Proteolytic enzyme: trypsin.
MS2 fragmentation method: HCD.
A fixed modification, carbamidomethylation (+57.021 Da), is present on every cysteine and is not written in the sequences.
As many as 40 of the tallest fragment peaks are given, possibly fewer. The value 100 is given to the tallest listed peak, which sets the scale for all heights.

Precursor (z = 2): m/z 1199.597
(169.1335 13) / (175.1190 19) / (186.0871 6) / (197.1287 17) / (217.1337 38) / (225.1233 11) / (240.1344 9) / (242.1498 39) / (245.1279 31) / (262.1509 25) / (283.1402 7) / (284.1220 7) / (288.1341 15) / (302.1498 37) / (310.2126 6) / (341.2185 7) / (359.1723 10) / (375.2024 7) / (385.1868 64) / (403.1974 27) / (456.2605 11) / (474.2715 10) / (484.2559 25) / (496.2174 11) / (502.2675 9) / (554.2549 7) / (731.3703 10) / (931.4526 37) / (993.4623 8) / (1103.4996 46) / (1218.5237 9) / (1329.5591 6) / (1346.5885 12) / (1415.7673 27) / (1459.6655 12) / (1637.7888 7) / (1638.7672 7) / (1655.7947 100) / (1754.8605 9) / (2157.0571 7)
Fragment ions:
internal-PV-CO: 169.1335
y1: 175.1190
internal-PV: 197.1287
b2-NH3: 225.1233
b2: 242.1498
y2-NH3: 245.1279
y2: 262.1509
internal-PFG: 302.1498
internal-LPV: 310.2126
internal-VIQ: 341.2185
internal-PFGSL: 502.2675
y4: 554.2549
y7: 931.4526
y9: 1103.4996
y10: 1218.5237
y11-NH3: 1329.5591
y11: 1346.5885
y12: 1459.6655
y14-H2O: 1637.7888
y14-NH3: 1638.7672
y14: 1655.7947
y19: 2157.0571
Top hit: LQPFGSLPVIQDGDYTLYESR (moderate) / LQPFGTVPVIQDGDYTLYESR (very low)
Measured neutral mass: 2397.179 Da